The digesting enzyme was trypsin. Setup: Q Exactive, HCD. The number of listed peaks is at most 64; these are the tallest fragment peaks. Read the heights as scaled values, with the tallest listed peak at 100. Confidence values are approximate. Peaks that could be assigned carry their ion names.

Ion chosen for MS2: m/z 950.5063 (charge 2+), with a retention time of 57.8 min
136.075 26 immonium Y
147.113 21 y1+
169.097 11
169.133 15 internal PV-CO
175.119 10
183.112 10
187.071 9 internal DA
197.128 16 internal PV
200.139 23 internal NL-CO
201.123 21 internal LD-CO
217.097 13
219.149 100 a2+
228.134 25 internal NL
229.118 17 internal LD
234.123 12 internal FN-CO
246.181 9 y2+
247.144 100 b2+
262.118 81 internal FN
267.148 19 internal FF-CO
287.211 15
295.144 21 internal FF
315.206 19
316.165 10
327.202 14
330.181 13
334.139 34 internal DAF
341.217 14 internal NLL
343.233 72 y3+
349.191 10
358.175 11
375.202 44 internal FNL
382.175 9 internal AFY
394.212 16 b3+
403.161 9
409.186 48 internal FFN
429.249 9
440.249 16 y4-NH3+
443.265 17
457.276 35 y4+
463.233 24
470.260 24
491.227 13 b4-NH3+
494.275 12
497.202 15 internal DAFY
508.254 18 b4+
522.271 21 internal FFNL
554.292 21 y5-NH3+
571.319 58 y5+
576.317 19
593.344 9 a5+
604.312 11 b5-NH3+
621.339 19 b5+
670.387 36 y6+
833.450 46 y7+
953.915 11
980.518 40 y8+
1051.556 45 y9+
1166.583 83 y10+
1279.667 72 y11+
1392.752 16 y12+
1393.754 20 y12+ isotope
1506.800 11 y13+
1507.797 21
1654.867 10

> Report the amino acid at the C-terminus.
Lysine, written K.

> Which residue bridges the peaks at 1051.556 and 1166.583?
Here the gap is 115.027, a match for aspartate (D) with its residue mass of 115.027.

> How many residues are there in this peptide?
The peptide has 16 residues.

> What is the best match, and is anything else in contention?
1. VFFNLLDAFYVNNPVK	99%